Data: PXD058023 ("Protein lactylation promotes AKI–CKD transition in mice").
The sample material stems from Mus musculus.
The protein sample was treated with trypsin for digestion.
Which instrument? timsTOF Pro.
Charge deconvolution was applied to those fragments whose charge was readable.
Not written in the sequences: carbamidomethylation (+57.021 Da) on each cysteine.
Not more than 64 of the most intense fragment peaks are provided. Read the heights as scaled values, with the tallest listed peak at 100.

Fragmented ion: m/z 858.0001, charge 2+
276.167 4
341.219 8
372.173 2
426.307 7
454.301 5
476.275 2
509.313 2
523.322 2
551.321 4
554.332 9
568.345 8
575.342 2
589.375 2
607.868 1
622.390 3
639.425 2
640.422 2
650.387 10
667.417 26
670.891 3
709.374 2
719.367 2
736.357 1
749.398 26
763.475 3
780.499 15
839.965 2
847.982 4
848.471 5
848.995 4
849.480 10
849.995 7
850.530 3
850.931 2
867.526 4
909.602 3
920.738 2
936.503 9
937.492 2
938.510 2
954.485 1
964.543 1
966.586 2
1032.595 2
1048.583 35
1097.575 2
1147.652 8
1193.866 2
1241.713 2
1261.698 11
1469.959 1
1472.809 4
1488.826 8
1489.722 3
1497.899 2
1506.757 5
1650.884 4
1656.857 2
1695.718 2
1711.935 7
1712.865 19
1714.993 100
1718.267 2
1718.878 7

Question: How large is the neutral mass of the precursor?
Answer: By the relation M = (m/z − 1.00728) × 2, M is 1713.986 Da.

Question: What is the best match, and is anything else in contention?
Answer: LININVLSVCK(hib)VTR
Match confidence: 90%

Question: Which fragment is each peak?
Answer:
* 276.17 = y2 +TR
* 589.38 = y4 +K(hib)V
* 749.40 = y5 +C
* 848.47 = y6 +V
* 1048.58 = y8 +LS
* 1147.65 = y9 +V
* 1261.70 = y10 +N
* 1488.83 = y12 +NI
* 341.22 = b3 +LIN
* 454.30 = b4 +I
* 568.35 = b5 +N
* 667.42 = b6 +V
* 780.50 = b7 +L
* 867.53 = b8 +S
* 966.59 = b9 +V
* 670.89 = b11²⁺ +CK(hib)
* 551.32 = b5-NH3
* 650.39 = b6-NH3
* 763.48 = b7-NH3
* 426.31 = a4
* 849.00 = precursor-H2O²⁺
* 849.48 = precursor-NH3²⁺
* 1714.99 = precursor

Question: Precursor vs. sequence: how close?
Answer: That is an error of +2.6 ppm, since the calculated m/z is 857.9978.

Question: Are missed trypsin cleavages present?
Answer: There are none.